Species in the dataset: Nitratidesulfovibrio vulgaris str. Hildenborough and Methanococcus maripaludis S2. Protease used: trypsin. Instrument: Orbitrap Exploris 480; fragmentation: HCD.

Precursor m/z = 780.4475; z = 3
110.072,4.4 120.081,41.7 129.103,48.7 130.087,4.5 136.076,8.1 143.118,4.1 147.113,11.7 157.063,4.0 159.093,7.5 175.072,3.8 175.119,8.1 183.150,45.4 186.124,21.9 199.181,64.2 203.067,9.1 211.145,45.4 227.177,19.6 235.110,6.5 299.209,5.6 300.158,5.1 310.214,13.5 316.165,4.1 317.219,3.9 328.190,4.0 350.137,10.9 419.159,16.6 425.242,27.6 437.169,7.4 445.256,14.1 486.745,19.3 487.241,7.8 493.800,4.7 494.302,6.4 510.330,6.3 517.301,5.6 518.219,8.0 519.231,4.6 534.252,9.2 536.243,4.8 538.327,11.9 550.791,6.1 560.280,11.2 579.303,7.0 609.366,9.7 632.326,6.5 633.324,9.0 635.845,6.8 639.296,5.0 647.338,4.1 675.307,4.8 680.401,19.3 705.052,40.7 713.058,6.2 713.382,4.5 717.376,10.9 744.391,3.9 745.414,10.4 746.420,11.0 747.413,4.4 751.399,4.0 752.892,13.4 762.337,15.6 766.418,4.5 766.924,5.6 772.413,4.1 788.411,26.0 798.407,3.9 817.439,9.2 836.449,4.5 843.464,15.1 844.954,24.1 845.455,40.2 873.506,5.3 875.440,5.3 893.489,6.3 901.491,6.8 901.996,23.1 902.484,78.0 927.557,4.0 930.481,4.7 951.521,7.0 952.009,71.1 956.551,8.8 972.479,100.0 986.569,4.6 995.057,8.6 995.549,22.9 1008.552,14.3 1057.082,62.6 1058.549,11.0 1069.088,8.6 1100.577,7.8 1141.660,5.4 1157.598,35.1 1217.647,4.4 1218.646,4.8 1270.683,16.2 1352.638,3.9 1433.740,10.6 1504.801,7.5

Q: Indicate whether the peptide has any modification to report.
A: None to report.

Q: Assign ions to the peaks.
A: 175.119 y1, 445.256 y4, 560.280 y5, 675.307 y6, 762.337 y7, 875.440 y8, 972.479 y9, 486.745 y9(2+), 1100.577 y10, 550.791 y10(2+), 1157.598 y11, 579.303 y11(2+), 1270.683 y12, 635.845 y12(2+), 1433.740 y13, 717.376 y13(2+), 1504.801 y14, 752.892 y14(2+), 788.411 y15(2+), 844.954 y16(2+), 902.484 y17(2+), 952.009 y18(2+), 1008.552 y19(2+), 1057.082 y20(2+), 705.052 y20(3+), 227.177 b2, 744.391 y14-17(2+), 836.449 y16-17(2+), 199.181 a2, 183.150 int. IP-28, 186.124 int. GK, 211.145 int. IP, 235.110 int. AY, 299.209 int. LGK, 300.158 int. DLA, 310.214 int. PLV, 328.190 int. LVD, 425.242 int. PLVD, 538.327 int. PLVDL, 609.366 int. PLVDLA, 136.076 imm(Y), 845.455 y16(2+)+i

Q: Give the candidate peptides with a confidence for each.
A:
  IIPLVDLAAYLGKPLSDDAAQR - high
Further peaks fit a co-eluting peptide: SDFSVIGTWKDDIKIDAEAVK [z=3] - 147.113 y1, 203.067 b2, 317.219 y3, 350.137 b3, 437.169 b4, 517.301 y5, 632.326 y6, 745.414 y7, 873.506 y8